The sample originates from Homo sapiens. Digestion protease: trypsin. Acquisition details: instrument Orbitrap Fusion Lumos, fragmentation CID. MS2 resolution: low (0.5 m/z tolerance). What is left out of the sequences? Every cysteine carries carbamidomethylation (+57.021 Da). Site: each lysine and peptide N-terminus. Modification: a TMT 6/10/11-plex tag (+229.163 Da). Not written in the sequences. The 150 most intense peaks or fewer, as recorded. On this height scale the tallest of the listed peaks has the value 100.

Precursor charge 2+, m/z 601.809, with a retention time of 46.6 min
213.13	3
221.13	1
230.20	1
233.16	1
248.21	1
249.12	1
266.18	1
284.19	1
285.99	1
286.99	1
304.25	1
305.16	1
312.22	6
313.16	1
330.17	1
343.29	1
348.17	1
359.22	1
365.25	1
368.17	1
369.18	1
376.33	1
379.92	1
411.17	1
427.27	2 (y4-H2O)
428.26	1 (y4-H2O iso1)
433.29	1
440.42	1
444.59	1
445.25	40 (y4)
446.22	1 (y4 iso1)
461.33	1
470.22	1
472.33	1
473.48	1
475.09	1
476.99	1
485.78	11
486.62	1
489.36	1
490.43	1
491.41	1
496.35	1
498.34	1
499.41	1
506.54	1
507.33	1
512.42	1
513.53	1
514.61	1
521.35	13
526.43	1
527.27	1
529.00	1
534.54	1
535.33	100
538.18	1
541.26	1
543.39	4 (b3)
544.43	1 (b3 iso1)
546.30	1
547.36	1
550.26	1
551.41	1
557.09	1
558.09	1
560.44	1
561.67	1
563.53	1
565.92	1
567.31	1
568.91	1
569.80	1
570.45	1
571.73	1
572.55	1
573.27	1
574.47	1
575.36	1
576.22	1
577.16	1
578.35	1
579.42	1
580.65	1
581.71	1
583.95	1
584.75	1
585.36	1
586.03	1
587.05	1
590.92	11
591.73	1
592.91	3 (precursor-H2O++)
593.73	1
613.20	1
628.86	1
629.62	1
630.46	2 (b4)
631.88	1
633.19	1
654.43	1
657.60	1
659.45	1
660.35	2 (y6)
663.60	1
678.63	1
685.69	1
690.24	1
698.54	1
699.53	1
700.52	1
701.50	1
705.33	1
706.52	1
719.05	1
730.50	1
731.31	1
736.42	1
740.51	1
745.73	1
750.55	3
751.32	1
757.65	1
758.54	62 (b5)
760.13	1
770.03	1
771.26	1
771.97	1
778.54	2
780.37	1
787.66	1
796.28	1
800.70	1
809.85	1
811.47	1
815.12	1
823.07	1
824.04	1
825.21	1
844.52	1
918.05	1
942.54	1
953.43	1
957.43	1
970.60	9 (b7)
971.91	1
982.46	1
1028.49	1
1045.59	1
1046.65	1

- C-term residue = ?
  Aspartate, D.

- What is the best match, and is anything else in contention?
  * ELASQPDVD [confident, 99%]